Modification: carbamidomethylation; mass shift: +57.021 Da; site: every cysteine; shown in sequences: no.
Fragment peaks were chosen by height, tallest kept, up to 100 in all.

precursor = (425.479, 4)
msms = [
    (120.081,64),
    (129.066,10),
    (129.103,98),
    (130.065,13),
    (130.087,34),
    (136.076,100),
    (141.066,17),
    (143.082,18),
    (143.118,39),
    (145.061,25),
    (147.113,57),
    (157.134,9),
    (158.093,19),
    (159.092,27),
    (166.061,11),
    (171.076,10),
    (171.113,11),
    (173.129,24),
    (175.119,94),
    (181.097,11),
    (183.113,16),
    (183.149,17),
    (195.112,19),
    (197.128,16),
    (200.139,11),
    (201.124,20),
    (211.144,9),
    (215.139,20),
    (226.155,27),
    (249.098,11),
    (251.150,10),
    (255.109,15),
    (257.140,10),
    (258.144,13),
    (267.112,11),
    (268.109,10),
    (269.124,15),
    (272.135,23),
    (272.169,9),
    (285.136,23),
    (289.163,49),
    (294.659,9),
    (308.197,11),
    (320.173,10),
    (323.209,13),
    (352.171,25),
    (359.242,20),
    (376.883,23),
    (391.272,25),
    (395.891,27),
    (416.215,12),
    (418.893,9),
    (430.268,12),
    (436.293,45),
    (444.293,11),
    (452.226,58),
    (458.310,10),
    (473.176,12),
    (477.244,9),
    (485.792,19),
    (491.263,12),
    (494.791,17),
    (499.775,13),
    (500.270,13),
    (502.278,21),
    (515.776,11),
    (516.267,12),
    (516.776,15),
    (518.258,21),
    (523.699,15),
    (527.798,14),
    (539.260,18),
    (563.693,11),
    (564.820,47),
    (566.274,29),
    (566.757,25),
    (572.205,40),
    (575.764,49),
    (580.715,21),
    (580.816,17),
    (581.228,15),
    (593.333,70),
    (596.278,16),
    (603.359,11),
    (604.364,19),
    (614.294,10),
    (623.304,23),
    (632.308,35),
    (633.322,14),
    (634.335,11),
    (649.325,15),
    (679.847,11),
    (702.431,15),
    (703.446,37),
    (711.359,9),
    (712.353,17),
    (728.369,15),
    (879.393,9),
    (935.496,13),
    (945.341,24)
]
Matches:
1. KPPLLDRPGEGSYNR, almost certain
Mods: none
Monoisotopic mass: 1697.8849 Da
Explained intensity: 31%
Bonds covered: 11 of 14
Organism: Homo sapiens
Measured neutral mass: 1697.887 Da
Fragment assignments: 136.076 Y immonium; 158.093 y1-17; 175.119 y1; 226.155 b2; 272.135 y2-17; 289.163 y2; 308.197 int(PPL); 323.209 b3; 436.293 b4; 452.226 y3; 518.258 y9^2; 539.260 y4; 566.757 y10-18^2; 575.764 y10^2; 580.816 b11^2; 596.278 y5; 623.304 y11-18^2; 632.308 y11^2; 679.847 y12-18^2; 728.369 y13-18^2; 879.393 y8

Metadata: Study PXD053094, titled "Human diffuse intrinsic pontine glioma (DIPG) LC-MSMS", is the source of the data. Taxonomy: Homo sapiens. Conditions of this sample: material: anti-Flag immunoprecipitate from whole-cell lysate; extract: Flag affinity pull-down, SDS-PAGE gel bands. Protein digestion was performed with trypsin. Spectra from Q Exactive HF, fragmentation method HCD.